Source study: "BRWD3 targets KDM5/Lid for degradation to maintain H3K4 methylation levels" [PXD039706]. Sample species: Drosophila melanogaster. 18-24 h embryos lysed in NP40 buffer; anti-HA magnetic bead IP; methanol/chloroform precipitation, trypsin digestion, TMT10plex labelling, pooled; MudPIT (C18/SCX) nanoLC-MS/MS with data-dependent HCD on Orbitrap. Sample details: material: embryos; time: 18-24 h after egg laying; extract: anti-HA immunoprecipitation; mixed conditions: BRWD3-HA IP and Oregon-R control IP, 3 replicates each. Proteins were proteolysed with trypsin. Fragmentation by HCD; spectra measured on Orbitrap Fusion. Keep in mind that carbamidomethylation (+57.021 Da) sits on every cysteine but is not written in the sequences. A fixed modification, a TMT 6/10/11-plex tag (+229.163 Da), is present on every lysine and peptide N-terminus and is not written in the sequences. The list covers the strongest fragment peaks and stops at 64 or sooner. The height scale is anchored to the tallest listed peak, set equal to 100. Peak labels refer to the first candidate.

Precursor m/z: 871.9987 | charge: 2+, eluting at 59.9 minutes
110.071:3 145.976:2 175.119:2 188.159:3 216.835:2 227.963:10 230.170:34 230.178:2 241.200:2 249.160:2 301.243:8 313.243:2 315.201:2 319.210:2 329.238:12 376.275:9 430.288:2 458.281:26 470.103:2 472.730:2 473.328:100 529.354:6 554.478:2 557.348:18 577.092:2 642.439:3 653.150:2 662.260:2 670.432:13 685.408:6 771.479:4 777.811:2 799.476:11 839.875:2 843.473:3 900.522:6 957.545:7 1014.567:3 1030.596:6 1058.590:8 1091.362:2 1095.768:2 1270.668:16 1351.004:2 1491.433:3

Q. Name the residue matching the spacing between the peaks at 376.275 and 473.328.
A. The step is 97.053; proline (P) has residue mass 97.053 and matches it.

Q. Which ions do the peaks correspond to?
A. y1 at 376.275, y2 at 473.328, y4 at 685.408, y6 at 843.473, b1 at 329.238, b2 at 458.281, b3 at 557.348, b4 at 670.432, b5 at 799.476, b6 at 900.522, b7 at 957.545, b8 at 1058.590, b10 at 1270.668, a1 at 301.243, a2 at 430.288, a3 at 529.354, a4 at 642.439, a5 at 771.479, a8 at 1030.596, whole tag at 230.170

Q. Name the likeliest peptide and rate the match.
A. VEVLETGTPDPK
Est. probability: 99%
Lower-ranked matches: none in contention

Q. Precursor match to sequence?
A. theoretical_mz=872.0007; error=-2.2 ppm.

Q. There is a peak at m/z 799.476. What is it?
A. m/z 799.476 is assigned as b5, that is, the first 5 residues (VEVLE), charge 1+.

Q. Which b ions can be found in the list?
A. b1, b2, b3, b4, b5, b6, b7, b8 and b10.

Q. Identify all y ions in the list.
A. y1, y2, y4 and y6.